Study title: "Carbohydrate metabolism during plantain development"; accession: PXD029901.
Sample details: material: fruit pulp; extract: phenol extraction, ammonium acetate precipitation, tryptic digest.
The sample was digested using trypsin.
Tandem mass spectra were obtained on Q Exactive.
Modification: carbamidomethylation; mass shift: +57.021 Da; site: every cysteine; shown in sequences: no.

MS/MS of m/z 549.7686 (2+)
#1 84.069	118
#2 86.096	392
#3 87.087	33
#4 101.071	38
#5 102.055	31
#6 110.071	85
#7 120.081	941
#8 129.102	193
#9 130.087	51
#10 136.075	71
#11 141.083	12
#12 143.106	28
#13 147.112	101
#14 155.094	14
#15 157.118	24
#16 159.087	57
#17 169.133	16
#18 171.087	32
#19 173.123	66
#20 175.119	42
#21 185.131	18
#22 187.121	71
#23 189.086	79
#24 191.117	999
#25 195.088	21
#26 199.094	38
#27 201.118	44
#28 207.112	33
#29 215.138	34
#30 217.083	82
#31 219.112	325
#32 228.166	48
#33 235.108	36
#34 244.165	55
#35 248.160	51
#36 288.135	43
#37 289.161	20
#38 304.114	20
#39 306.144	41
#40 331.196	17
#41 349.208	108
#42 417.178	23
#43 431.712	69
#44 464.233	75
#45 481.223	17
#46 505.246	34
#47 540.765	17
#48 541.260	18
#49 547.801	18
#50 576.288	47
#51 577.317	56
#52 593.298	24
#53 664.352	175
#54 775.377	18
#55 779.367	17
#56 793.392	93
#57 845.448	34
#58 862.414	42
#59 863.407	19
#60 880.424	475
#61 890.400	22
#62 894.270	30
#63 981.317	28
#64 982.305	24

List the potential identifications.
AFSESLDTTK (99%)

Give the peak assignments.
191.117 → a2
120.081 → imm. F
880.424 → y8
86.096 → imm. L/I
219.112 → b2
129.102 → y1-H2O
664.352 → y6
349.208 → y3
147.112 → y1
793.392 → y7
217.083 → SE internal
189.086 → SE-CO internal
464.233 → y4
431.712 → y8-H2O++
577.317 → y5
130.087 → y1-NH3
248.160 → y2
288.135 → b3-H2O
862.414 → y8-H2O
306.144 → b3
235.108 → FS internal
505.246 → y9-H2O++
207.112 → FS-CO internal
102.055 → imm. E
417.178 → b4-H2O
304.114 → SES internal
289.161 → y5++
541.260 → precursor-NH3++
775.377 → y7-H2O
331.196 → y3-H2O
540.765 → precursor-H2O++